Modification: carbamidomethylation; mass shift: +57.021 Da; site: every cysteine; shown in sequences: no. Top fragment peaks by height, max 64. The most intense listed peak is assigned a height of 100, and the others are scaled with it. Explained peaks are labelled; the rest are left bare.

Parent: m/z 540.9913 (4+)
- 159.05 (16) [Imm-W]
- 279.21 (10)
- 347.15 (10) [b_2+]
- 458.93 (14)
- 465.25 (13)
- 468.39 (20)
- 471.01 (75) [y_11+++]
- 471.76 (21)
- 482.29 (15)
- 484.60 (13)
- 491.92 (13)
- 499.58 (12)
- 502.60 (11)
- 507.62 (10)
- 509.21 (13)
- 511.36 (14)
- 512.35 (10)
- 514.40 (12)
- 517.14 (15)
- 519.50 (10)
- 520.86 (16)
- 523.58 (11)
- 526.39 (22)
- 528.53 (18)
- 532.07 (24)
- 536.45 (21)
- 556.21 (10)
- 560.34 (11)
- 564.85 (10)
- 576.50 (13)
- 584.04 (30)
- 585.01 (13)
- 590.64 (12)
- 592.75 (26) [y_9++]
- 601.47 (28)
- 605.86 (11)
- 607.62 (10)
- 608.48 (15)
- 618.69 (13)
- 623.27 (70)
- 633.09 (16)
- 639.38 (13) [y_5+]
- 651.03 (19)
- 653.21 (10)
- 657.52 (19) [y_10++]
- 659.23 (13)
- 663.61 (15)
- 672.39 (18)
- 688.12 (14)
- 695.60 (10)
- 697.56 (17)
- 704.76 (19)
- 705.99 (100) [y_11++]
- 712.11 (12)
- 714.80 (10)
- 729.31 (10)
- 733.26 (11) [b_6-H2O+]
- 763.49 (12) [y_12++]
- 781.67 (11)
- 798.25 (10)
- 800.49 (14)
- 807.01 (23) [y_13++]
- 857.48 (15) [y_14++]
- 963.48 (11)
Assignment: WCTTSDPEQEKCHNLQK 0.99
Modifications: only the fixed ones | Elemental formula: C89H137N27O32S2 | Calculated monoisotopic mass: 2159.9364 Da | Order taken from the database: W1-C2, Q9-C12, H13-K17

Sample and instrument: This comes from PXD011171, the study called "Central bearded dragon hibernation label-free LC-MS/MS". Material from Pogona vitticeps was analysed. Digestion enzyme: trypsin. The data come from Orbitrap Fusion Lumos. The fragment scans are low resolution (about ±0.5 m/z).